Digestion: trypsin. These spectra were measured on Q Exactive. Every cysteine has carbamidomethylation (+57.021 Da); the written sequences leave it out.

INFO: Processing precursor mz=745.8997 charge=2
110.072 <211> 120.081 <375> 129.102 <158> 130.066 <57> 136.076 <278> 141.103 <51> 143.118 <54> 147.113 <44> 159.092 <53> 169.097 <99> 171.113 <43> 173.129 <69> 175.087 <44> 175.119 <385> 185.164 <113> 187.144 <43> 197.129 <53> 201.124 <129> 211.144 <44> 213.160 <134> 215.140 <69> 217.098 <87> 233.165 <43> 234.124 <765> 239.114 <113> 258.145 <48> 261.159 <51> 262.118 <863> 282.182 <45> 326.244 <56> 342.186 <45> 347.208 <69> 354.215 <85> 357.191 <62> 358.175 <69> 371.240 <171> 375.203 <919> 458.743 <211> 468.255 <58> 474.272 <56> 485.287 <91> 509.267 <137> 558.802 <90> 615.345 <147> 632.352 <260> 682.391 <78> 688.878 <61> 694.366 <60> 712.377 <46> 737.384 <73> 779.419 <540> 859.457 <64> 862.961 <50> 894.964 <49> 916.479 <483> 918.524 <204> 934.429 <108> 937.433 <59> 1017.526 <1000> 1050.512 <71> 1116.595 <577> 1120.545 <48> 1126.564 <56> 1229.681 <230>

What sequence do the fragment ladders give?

Since the precursor at m/z 745.8997 has charge 2+, its neutral mass is 1489.785 Da.

y ladder, starting at 19.018 for water plus a proton, read from the C-terminus:
y1 175.119: +156.101 = R
y3 371.240: +196.121 = maybe P + V; order not shown
y4 485.287: +114.047 = N
y5 632.352: +147.065 = F
y6 779.419: +147.067 = F
y7 916.479: +137.060 = H
y8 1017.526: +101.047 = T
y9 1116.595: +99.069 = V
y10 1229.681: +113.086 = L/I
MH+ exceeds the last y ion by 261.11, corresponding to maybe F + N; order not shown

b series, reading in from the N-terminus, initial value a proton (1.007):
b2 262.118: +261.111 = maybe F + N; order not shown
b3 375.203: +113.085 = L/I
b4 474.272: +99.069 = V
b6 712.377: +238.105 = maybe H + T; order not shown

Combined: [gap 261.111]LVTHFFN[gap 196.121]R. These steps give only the mass of each gap. L is written for L/I.

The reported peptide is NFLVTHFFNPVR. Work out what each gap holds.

Gap 261.111 -> NF (261.111)
Gap 196.121 -> PV (196.121)
Whole peptide: calculated 1489.783 Da, measured 1489.785.

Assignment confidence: 99%
Explained peaks:
* 175.12 = y1
* 371.24 = y3
* 485.29 = y4
* 632.35 = y5
* 779.42 = y6
* 916.48 = y7
* 458.74 = y7^2+
* 1017.53 = y8
* 509.27 = y8^2+
* 1116.60 = y9
* 558.80 = y9^2+
* 1229.68 = y10
* 615.35 = y10^2+
* 688.88 = y11^2+
* 262.12 = b2
* 375.20 = b3
* 474.27 = b4
* 712.38 = b6
* 354.22 = y3-NH3
* 468.26 = y4-NH3
* 357.19 = b3-H2O
* 358.18 = b3-NH3
* 694.37 = b6-H2O
* 234.12 = a2
* 347.21 = a3
* 737.38 = precursor-NH3^2+
* 173.13 = int(VT-CO)
* 185.16 = int(LV-CO)
* 197.13 = int(PV)
* 201.12 = int(VT)
* 213.16 = int(LV)
* 233.17 = int(FL-CO)
* 239.11 = int(TH)
* 261.16 = int(FL)
* 110.07 = immonium H
* 120.08 = immonium F